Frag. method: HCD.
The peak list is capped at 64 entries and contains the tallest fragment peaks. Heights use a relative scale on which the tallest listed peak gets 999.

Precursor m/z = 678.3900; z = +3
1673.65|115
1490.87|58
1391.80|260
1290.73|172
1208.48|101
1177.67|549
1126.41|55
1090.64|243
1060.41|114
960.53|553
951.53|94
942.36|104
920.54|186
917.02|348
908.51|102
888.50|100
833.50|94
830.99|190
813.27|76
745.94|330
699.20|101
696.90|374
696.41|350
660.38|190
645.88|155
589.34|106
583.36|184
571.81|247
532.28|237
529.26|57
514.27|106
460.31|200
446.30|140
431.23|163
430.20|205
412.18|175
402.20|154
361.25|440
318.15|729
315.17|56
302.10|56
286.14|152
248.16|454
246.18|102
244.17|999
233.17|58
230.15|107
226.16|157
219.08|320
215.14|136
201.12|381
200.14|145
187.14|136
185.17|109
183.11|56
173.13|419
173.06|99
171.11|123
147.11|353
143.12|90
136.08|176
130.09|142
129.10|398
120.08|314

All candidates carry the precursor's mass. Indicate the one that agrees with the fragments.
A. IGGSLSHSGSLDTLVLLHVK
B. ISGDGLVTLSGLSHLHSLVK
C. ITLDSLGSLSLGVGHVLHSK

Selected: B, ISGDGLVTLSGLSHLHSLVK.

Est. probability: 99%
Fragment annotation:
y1-H2O+	129.10
y1-NH3+	130.09
int(GL-CO)	143.12
y1+	147.11
int(GL)	171.11
int(GD)	173.06
a2+	173.13
b2-H2O+	183.11
b2+	201.12
y4-NH3++	215.14
a3+	230.15
y2+	246.18
int(DGL)	286.14
a5+	402.20
b5-H2O+	412.18
b5+	430.20
y4+	446.30
y5+	583.36
y11++	589.34
y12++	645.88
y13++	696.41
y13++ 13C	696.90
y14++	745.94
y16++	830.99
y7+	833.50
y17++	888.50
y18-NH3++	908.51
y18++	917.02
y8+	920.54
y19-H2O++	951.53
y19++	960.53
y10+	1090.64
y11+	1177.67
y13+	1391.80
y14+	1490.87